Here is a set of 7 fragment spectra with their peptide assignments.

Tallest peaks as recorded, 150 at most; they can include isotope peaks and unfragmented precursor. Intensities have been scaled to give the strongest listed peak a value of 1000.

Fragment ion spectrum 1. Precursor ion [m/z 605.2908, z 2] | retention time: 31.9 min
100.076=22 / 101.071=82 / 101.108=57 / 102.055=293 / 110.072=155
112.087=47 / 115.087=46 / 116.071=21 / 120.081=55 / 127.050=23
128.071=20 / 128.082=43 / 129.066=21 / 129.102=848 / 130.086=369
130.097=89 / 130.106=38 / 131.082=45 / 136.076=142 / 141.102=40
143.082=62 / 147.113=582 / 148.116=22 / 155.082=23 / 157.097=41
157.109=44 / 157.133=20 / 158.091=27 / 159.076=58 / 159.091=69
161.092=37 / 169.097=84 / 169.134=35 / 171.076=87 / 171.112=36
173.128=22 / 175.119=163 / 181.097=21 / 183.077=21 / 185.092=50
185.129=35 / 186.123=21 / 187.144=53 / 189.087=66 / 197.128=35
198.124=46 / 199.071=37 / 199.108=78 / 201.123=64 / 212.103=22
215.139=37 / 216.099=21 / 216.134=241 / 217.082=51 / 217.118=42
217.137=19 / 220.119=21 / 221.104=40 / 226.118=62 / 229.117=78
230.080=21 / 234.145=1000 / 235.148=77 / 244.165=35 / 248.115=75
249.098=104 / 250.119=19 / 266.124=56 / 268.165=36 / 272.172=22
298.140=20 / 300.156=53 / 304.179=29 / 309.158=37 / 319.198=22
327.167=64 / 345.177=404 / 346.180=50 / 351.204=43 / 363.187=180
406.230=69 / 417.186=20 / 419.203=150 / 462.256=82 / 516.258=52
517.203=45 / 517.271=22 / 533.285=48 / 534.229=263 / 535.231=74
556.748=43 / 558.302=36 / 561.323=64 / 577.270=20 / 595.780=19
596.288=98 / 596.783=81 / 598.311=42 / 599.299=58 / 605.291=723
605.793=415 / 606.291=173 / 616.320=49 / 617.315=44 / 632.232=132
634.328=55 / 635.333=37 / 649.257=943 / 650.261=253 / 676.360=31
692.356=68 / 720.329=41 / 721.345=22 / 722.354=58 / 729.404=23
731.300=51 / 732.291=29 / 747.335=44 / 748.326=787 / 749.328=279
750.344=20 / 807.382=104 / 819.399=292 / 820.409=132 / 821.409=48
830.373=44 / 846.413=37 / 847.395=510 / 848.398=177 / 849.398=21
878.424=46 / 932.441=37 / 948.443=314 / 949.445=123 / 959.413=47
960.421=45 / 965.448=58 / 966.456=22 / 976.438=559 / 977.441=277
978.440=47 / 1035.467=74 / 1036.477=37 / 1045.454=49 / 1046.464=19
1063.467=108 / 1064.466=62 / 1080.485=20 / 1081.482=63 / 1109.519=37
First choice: RFDDDVVESK - 0.99
Elemental formula: C51H80N14O20; Cleavages seen: 8 of 9; Order not shown by the fragments: R1-F2
Annotation:
y2	234.15
b5	649.26
y1-H2O	129.10
b6	748.33
precursor 2+	605.29
y1	147.11
b8	976.44
b7	847.40
precursor 2+ 13C	605.79
y3-H2O	345.18
y1-NH3	130.09
a8	948.44
Imm-E	102.06
a7	819.40
b6 13C	749.33
b8 13C	977.44
b4	534.23
b5 13C	650.26
y2-H2O	216.13
y3	363.19
b7 13C	848.40
precursor 2+ 13C2	606.29
b3	419.20
a7 13C	820.41
b5-NH3	632.23
a8 13C	949.45
b9	1063.47
precursor-H2O 2+	596.29
y4	462.26
precursor-NH3 2+	596.78
int(VE)	229.12
y2 13C	235.15
y9-H2O	1035.47
b4 13C	535.23
int(ES-CO)	189.09
int(VE-CO)	201.12
y5	561.32
b9 13C	1064.47
Imm-K	101.11
Imm-F	120.08
b6-NH3	731.30
int(ES)	217.08
y3-H2O 13C	346.18
b9-H2O	1045.45
a7 13C2	821.41
b8 13C2	978.44
Imm-R-NH3	112.09
b8-NH3	959.41
b8-NH3 13C	960.42
b4-NH3	517.20
b7-NH3	830.37
y2-NH3	217.12
a6	720.33
y1-H2O 13C	130.11
int(ES-H2O)	199.07
y9-H2O 13C	1036.48
b2	304.18
y1 13C	148.12
b7 13C2	849.40
y2-H2O 13C	217.14
b9-H2O 13C	1046.46

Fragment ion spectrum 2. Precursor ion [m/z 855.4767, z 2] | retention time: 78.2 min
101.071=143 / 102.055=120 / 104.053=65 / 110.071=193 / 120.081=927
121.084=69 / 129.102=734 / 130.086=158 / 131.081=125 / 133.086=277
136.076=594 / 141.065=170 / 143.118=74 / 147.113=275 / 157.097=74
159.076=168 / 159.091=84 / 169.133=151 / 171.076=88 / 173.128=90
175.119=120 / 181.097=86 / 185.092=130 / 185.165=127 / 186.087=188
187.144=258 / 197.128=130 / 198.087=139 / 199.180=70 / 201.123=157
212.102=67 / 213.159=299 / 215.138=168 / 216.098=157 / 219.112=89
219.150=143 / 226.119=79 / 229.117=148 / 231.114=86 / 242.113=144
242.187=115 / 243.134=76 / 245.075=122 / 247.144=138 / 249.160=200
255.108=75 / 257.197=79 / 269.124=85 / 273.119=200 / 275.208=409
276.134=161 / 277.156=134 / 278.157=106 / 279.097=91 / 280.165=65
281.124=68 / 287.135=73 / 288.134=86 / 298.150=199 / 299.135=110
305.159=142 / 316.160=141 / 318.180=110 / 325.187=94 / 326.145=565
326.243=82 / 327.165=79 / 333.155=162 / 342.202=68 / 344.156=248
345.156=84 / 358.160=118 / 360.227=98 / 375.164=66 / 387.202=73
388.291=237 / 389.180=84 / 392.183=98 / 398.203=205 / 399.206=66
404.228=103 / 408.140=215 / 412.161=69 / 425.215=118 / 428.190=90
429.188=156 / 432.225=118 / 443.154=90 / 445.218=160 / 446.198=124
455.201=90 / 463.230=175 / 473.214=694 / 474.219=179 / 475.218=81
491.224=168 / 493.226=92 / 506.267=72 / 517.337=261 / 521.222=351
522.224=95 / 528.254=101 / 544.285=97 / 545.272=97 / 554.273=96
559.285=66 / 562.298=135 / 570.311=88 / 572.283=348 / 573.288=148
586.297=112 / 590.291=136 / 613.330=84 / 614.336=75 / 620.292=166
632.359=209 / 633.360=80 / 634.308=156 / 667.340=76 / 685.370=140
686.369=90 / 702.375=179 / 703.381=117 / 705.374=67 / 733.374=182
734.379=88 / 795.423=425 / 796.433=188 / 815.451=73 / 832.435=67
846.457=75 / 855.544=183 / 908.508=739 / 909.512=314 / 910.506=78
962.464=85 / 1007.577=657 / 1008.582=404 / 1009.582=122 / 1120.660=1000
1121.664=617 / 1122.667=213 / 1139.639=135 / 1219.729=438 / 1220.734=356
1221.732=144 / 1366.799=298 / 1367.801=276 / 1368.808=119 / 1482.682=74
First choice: GTGGAFVLVLYDEIKK - 0.99
Elemental formula: C80H128N18O23; Cleavages seen: 14 of 15; From protein: ADP,ATP carrier protein (sesB, Q26365); Order not shown by the fragments: G1-T2
Annotation:
y9	1120.66
Imm-F	120.08
y7	908.51
y1-H2O	129.10
b6-H2O	473.21
y8	1007.58
y9 13C	1121.66
Imm-Y	136.08
b5-H2O	326.15
y10	1219.73
y6	795.42
y2	275.21
y8 13C	1008.58
y10 13C	1220.73
int(LYDE)	521.22
b7-H2O	572.28
y7 13C	909.51
int(VL)	213.16
y11	1366.80
y11 13C	1367.80
y1	147.11
y4	517.34
b5	344.16
y3	388.29
int(YDE)	408.14
y9 13C2	1122.67
y5	632.36
b4	273.12
int(LY-CO)	249.16
int(GGA)	186.09
y6 13C	796.43
b6-H2O 13C	474.22
a6	463.23
b2-H2O	141.07
b2	159.08
int(EI-CO)	215.14
b6	491.22
int(GGAF)	333.16
int(GAF)	276.13
y1-NH3	130.09
b3	216.10
b7-H2O 13C	573.29
y10 13C2	1221.73
int(FV-CO)	219.15
a5	316.16
b8-H2O	685.37
b3-H2O	198.09
int(FV)	247.14
b7	590.29
a7	562.30
int(LY)	277.16
int(VL-CO)	185.17
a2	131.08
int(DE)	245.08
y8 13C2	1009.58
Imm-E	102.06
y11 13C2	1368.81
int(DEI)	358.16
int(IK)	242.19
int(AFV)	318.18
int(FVL)	360.23
int(LYD)	392.18
int(LYDE) 13C	522.22
int(YD)	279.10
b8-H2O 13C	686.37
int(AF)	219.11
b5 13C	345.16
int(LVL)	326.24
b6-H2O 13C2	475.22
y5 13C	633.36
y2-H2O	257.20
int(EI)	243.13
b4-H2O	255.11
int(TGGA)	287.14
Imm-F 13C	121.08

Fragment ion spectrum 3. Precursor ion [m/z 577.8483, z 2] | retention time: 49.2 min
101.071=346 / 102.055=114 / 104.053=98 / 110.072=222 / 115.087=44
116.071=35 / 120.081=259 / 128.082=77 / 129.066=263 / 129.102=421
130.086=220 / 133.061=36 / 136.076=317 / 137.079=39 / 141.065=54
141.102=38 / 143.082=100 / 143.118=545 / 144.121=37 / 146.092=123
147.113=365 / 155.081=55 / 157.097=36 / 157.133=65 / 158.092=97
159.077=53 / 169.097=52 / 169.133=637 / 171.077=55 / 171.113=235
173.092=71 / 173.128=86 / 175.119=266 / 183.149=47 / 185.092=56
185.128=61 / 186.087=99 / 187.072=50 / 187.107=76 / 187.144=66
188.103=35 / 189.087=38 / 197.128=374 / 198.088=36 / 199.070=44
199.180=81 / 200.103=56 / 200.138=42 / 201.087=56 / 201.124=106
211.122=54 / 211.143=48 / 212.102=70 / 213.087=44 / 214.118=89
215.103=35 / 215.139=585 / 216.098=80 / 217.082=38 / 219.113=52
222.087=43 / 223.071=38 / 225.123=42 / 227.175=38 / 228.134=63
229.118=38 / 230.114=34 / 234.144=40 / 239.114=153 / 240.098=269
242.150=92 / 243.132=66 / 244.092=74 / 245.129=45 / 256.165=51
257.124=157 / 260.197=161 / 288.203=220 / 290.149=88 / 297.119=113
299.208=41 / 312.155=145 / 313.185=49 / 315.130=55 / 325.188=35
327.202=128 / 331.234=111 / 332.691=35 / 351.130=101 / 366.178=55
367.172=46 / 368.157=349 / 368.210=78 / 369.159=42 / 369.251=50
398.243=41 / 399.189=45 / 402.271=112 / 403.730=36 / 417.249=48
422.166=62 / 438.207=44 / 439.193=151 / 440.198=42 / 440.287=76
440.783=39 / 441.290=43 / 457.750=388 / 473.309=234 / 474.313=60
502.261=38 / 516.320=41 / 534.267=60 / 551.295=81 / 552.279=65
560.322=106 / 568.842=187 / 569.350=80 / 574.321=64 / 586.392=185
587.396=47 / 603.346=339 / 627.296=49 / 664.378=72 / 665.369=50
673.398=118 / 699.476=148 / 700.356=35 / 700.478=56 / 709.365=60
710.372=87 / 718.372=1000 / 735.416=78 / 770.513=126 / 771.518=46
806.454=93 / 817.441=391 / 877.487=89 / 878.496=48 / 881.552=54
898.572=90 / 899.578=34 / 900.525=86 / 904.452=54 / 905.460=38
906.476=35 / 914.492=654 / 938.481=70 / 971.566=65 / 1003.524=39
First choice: QQQALIAAALK - 0.99
Elemental formula: C51H91N15O15; Cleavages seen: 9 of 10; From protein: UpSET, isoform A (upSET, Q9VUB5); Order not shown by the fragments: none
Annotation:
y1-H2O	129.10
y1	147.11
b3-NH3	368.16
a1	101.07
b2-NH3	240.10
y5	473.31
y1-NH3	130.09
precursor-H2O 2+	568.84
y6	586.39
y2	260.20
b2	257.12
b2-H2O	239.11
b4-NH3	439.19
y7	699.48
int(IAAA)	327.20
y8	770.51
y4	402.27
y3	331.23
b8-H2O	806.45
y9	898.57
int(AAA)	214.12
b9-H2O	877.49
b5-H2O	551.30
b7-H2O	735.42
b6-H2O	664.38
b5-NH3	552.28
y5 13C	474.31
y7 13C	700.48
y9-NH3	881.55
int(IAA)	256.17
int(ALIA)	369.25
int(QAL)	313.19
b9-H2O 13C	878.50
y6 13C	587.40
y8 13C	771.52
b3-H2O	367.17
b4-H2O	438.21
b3-NH3 13C	369.16
b4-NH3 13C	440.20
y9 13C	899.58

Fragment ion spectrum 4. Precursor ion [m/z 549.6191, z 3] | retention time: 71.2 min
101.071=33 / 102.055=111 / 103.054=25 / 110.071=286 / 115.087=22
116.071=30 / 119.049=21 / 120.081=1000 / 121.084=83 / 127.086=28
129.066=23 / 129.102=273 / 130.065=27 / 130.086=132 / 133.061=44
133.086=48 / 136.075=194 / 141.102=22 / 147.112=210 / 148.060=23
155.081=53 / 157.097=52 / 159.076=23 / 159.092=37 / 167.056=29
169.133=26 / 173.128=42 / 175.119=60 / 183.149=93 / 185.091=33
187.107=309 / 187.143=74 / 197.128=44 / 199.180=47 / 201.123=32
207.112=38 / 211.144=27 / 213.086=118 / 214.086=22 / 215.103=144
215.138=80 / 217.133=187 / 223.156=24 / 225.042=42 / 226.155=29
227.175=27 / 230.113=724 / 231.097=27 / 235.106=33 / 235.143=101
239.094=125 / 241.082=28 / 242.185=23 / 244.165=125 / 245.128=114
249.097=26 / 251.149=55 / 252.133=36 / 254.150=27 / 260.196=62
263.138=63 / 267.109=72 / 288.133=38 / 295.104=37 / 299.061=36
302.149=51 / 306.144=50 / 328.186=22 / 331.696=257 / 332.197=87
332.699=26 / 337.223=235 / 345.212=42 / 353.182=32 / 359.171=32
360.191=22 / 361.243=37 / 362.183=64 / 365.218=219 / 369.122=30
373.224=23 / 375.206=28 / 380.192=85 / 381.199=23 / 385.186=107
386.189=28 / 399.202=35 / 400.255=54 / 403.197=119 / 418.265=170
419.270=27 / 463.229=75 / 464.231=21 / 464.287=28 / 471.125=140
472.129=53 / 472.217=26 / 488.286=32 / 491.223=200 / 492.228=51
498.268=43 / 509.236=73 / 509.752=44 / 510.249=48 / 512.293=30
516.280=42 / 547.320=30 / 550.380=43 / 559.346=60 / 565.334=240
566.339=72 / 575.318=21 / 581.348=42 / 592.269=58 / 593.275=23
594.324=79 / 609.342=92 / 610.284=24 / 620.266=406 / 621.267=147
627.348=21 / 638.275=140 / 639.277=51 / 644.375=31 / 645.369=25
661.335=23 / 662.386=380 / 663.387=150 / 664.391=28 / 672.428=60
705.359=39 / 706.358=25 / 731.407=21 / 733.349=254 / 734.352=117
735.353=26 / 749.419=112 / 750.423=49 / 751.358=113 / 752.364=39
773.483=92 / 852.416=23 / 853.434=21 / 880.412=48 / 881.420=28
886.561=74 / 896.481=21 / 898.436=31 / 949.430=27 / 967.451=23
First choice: EELHELFSPFGTIK - 0.99
Elemental formula: C77H115N17O23; Cleavages seen: 10 of 13; From protein: RNA-binding protein 4F (Rnp4F, Q9W4D2); Order not shown by the fragments: E1-H4
Annotation:
Imm-F	120.08
b5-H2O	620.27
y6	662.39
Imm-H	110.07
y1-H2O	129.10
y6 2+	331.70
b6-H2O	733.35
y5	565.33
y1	147.11
b4-H2O	491.22
int(PF-CO)	217.13
y4	418.27
y6 13C	663.39
b5-H2O 13C	621.27
b5	638.28
y1-NH3	130.09
int(PFGT)	403.20
b6-H2O 13C	734.35
int(PF)	245.13
b6	751.36
y7	749.42
a1	102.06
y6 2+ 13C	332.20
int(ELH)	380.19
Imm-F 13C	121.08
int(TI)	215.14
int(TI-CO)	187.14
b4	509.24
y5 13C	566.34
int(HE)	267.11
int(ELH-H2O)	362.18
y2	260.20
int(LH)	251.15
y4-H2O	400.26
int(SP-CO)	157.10
b5 13C	639.28
b4-H2O 13C	492.23
int(PFG)	302.15
int(FGT)	306.14
y7 13C	750.42
b7-H2O	880.41
int(TI-H2O)	197.13
int(PFGTI)	516.28
b6 13C	752.36
int(FGT-H2O)	288.13
int(FS-CO)	207.11
y3	361.24
int(SP)	185.09
int(FS)	235.11
y4-NH3 2+	201.12
b7	898.44
y6-H2O	644.38
y5-H2O	547.32
b2-H2O	241.08
b7-H2O 13C	881.42
y6 13C2	664.39
a2	231.10
y4 13C	419.27
b6-H2O 13C2	735.35
y6 2+ 13C2	332.70
int(HE-H2O)	249.10
int(LH-CO)	223.16
a5	610.28
b8-H2O	967.45
int(GT)	159.08
y2-H2O	242.19
int(ELH) 13C	381.20
y7-H2O	731.41
y8	896.48

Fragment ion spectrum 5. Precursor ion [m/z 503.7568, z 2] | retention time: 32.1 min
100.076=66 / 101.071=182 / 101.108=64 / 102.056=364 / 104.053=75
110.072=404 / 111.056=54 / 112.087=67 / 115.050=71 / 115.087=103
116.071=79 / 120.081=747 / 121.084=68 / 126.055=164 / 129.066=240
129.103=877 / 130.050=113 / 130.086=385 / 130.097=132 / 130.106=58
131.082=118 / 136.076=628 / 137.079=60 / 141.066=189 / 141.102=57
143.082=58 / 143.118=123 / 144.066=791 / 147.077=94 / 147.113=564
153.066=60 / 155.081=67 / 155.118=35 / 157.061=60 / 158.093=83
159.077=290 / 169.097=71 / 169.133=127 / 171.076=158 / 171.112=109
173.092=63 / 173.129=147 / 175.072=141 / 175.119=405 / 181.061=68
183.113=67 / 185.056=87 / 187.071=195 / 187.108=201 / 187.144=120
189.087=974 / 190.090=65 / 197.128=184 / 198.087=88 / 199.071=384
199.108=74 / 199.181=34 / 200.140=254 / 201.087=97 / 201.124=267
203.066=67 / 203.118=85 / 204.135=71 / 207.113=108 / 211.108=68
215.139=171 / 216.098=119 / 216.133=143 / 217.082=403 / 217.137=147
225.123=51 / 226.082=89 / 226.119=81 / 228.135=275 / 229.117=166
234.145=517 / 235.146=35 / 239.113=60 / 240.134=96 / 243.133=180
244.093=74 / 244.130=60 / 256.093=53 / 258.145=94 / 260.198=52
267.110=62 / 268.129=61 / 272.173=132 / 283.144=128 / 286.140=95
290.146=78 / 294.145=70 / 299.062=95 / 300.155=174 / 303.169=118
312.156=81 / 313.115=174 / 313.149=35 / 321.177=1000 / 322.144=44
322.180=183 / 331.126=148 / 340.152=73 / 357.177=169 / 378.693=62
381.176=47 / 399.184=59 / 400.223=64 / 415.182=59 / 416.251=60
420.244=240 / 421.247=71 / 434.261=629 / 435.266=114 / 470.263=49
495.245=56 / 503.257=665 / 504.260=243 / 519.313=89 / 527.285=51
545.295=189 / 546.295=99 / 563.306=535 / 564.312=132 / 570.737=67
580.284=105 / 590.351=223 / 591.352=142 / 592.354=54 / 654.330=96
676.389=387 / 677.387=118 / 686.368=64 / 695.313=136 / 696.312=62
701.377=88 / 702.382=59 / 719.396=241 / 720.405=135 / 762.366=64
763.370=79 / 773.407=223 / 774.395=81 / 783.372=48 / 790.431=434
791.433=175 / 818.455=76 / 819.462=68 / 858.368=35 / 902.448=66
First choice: DTNLELSSK - 0.99
Elemental formula: C41H71N11O18; Cleavages seen: 7 of 8; From protein: Eukaryotic translation initiation factor 3 subunit M (eIF3m, Q7JVI3); Order not shown by the fragments: D1-T2
Annotation:
y3	321.18
a2	189.09
y1-H2O	129.10
y4	434.26
y1	147.11
y5	563.31
y2	234.15
y7	790.43
b2	217.08
y6	676.39
y1-NH3	130.09
b2-H2O	199.07
Imm-E	102.06
y7-NH3	773.41
y5-H2O	545.30
y3 13C	322.18
y7 13C	791.43
b3-H2O	313.12
int(NLE)	357.18
b3	331.13
y2-H2O	216.13
y5 13C	564.31
y6 13C	677.39
y3-H2O	303.17
y4 13C	435.27
y5-H2O 13C	546.30
a2 13C	190.09
Imm-K	101.11
y4-H2O	416.25
precursor-NH3 2+	495.25
int(NLEL)	470.26
y2 13C	235.15

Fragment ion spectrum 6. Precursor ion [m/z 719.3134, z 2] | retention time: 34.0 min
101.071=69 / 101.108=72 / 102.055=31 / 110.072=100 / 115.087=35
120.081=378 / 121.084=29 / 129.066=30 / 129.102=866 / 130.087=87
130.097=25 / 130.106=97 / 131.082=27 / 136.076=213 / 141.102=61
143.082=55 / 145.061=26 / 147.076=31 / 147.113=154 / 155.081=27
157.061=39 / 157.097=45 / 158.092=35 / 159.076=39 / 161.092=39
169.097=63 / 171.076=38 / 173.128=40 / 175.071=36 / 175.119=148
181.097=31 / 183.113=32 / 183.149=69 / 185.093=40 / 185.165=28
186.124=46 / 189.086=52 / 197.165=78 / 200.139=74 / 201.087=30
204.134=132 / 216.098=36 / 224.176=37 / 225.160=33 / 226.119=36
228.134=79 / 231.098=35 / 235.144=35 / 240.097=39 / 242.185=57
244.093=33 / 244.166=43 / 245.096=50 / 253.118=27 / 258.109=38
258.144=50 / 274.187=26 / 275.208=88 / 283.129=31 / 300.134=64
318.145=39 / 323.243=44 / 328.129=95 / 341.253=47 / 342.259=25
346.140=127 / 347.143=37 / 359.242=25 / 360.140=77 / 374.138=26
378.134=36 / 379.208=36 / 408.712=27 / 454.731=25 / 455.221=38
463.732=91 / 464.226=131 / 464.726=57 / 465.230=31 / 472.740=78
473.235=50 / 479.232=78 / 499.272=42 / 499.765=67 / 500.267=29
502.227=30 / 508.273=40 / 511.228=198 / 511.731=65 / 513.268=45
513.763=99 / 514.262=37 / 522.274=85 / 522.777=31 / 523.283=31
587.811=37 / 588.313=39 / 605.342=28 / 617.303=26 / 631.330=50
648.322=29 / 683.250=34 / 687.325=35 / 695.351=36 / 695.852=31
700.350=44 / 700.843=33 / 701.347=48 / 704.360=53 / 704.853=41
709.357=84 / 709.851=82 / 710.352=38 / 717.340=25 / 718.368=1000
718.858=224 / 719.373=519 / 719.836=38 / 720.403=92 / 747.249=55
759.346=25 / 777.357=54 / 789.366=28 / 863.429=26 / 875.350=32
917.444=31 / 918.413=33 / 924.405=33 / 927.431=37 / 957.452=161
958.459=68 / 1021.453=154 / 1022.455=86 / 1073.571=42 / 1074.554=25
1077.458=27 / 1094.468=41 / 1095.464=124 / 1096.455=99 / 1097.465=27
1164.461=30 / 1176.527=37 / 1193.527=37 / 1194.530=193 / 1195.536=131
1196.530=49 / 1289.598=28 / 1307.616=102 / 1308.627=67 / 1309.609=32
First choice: (pyro)-QSFAPM(ox)EEEDKK - 0.99
Elemental formula: C61H92N14O24S; Cleavages seen: 7 of 11; From protein: LD11307p (Dmel\CG8545, A1Z909); Order not shown by the fragments: Q1-F3, E8-D10
Annotation:
y1-H2O	129.10
Imm-F	120.08
y8 2+	511.23
y8-CH4SO	957.45
y8	1021.45
y1	147.11
b3	346.14
y1-H2O 13C	130.11
b3-H2O	328.13
y2	275.21
y1-NH3	130.09
y8 13C	1022.46
y8-CH4SO 2+	479.23
Imm-K	101.11
Imm-Q	101.07
y8-CH4SO 13C	958.46
y8 2+ 13C	511.73
y6	777.36
a3	318.15
a2	171.08
b3 13C	347.14
y7	924.41
Imm-E	102.06
y8-H2O 2+	502.23
y5	648.32
Imm-F 13C	121.08
y6-H2O	759.35

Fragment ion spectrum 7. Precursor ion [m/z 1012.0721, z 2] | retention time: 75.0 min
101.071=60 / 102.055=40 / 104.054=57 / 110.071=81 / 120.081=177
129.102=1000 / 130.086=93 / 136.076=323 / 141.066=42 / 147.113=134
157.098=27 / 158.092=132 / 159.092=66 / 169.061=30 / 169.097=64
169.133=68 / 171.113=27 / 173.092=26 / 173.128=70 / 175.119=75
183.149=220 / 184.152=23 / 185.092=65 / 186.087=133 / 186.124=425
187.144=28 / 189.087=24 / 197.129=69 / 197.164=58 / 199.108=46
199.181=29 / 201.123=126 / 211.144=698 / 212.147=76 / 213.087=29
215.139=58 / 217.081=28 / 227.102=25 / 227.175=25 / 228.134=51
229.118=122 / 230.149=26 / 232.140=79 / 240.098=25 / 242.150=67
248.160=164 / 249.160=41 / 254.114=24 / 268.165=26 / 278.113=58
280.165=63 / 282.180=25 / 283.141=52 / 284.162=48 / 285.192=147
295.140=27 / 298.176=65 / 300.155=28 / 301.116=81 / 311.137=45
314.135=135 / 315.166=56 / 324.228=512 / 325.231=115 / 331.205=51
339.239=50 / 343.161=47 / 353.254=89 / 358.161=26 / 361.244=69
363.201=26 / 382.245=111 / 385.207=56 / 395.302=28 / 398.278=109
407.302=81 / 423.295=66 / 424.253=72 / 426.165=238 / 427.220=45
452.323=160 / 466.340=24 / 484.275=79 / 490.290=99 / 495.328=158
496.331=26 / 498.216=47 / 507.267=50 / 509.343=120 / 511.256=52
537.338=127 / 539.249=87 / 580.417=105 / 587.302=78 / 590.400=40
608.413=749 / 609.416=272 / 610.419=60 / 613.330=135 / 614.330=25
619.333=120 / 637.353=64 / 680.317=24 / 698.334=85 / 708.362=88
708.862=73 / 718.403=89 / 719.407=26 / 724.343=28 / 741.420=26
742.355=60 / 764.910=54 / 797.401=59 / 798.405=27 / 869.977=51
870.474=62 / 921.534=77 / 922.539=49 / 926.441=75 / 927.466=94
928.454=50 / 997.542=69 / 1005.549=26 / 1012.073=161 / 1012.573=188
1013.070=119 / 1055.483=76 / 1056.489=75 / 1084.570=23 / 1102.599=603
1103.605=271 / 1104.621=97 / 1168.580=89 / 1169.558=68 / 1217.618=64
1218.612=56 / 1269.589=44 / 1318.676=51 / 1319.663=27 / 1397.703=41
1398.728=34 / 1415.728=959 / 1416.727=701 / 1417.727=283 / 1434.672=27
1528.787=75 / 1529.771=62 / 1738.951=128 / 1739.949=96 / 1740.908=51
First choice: VGKPLLPTDPSSLVEEITK - 0.99
Elemental formula: C91H155N21O30; Cleavages seen: 15 of 18; From protein: Serine/threonine-protein kinase PRP4 homolog (Prp4k, X2JAG8); Order not shown by the fragments: V1-G2, S11-L13
Annotation:
a2	129.10
y13	1415.73
b6	608.41
y13 13C	1416.73
int(PL)	211.14
y10	1102.60
int(PLL)	324.23
int(GK)	186.12
y13 13C2	1417.73
b6 13C	609.42
y10 13C	1103.61
int(PL-CO)	183.15
precursor 2+ 13C	1012.57
y2	248.16
precursor 2+	1012.07
int(KPLL)	452.32
b5	495.33
b3	285.19
int(PTD)	314.14
y1	147.11
y16	1738.95
int(SL)	201.12
int(VE)	229.12
y5	619.33
precursor 2+ 13C2	1013.07
int(PLL) 13C	325.23
b4	382.25
a6	580.42
y4	490.29
y16 13C	1739.95
y1-NH3	130.09
y6	718.40
y13 2+	708.36
int(PSSLV)	484.28
b9	921.53
int(PL) 13C	212.15
y13 2+ 13C	708.86
int(SL-CO)	173.13
int(IT-H2O)	197.13
y3	361.24
int(PS)	185.09
y11	1217.62
int(PLLPTD)	637.35
y16 2+ 13C	870.47
b6 13C2	610.42
int(IT)	215.14
y11 13C	1218.61
int(PSSL)	385.21
y14 2+	764.91
y16 2+	869.98
y12	1318.68
int(KPL)	339.24
b9 13C	922.54
int(PTDPS)	498.22
int(PT)	199.11
int(LPTD)	427.22
y13-H2O	1397.70
b6-H2O	590.40
Imm-E	102.06
int(LL-CO)	199.18
int(DP)	213.09
int(TD)	217.08
int(IT-CO)	187.14
b2	157.10
int(PT-CO)	171.11
b3-NH3	268.17
b5 13C	496.33
y2-H2O	230.15
y6 13C	719.41
y9	1005.55
int(VEE)	358.16
int(LL)	227.18
int(TD-CO)	189.09
int(PL-CO) 13C	184.15

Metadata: The sample was obtained from Drosophila melanogaster. enzyme=trypsin. Mass spectrometer: Q Exactive. Fragmentation method: HCD.